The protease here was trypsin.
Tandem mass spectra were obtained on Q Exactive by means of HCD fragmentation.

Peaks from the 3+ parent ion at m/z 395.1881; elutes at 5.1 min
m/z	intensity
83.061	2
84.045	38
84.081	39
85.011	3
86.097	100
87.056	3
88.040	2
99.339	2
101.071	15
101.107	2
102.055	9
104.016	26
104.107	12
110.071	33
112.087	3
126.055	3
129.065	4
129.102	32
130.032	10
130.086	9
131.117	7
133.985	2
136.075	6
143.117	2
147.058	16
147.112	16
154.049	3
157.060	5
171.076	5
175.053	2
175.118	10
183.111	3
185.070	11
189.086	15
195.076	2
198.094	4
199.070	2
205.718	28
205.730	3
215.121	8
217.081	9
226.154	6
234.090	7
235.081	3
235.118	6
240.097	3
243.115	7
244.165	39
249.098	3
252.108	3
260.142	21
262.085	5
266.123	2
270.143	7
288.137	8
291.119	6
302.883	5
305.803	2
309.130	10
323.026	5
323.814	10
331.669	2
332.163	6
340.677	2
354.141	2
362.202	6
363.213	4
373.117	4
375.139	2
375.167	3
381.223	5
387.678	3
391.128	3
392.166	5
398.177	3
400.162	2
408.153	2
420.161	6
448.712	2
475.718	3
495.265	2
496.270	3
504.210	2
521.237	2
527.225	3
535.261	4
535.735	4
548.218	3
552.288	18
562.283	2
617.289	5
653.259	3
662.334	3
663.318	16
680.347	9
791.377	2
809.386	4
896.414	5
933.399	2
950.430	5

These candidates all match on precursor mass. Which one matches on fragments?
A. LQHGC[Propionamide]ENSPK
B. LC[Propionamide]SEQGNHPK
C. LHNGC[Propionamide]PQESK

Final answer: B, LC[Propionamide]SEQGNHPK.

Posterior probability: 0.90
Assignments: {"Imm-E-H2O": 84.045, "Imm-K-NH3": 84.081, "Imm-L/I": 86.097, "Imm-N": 87.056, "Imm-Q": 101.071, "Imm-K": 101.107, "Imm-E": 102.055, "Imm-H": 110.071, "y(1)-H2O": 129.102, "y(1)-NH3": 130.086, "y(1)": 147.112, "y(2)-H2O": 226.154, "y(2)": 244.165, "a(2)": 260.142, "b(2)": 288.137, "int. GNH": 309.130, "y(6)-NH3++": 332.163, "y(6)++": 340.677, "y(3)-H2O": 363.213, "int. C[Propionamide]SE-H2O": 373.117, "b(3)": 375.167, "y(3)": 381.223, "int. C[Propionamide]SE": 391.128, "y(8)++": 448.712, "y(4)": 495.265, "b(4)": 504.210, "y(9)-NH3++": 527.225, "y(5)-NH3": 535.261, "y(9)++": 535.735, "y(5)": 552.288, "y(6)-NH3": 663.318, "y(6)": 680.347, "y(7)-H2O": 791.377, "y(7)": 809.386, "y(8)": 896.414}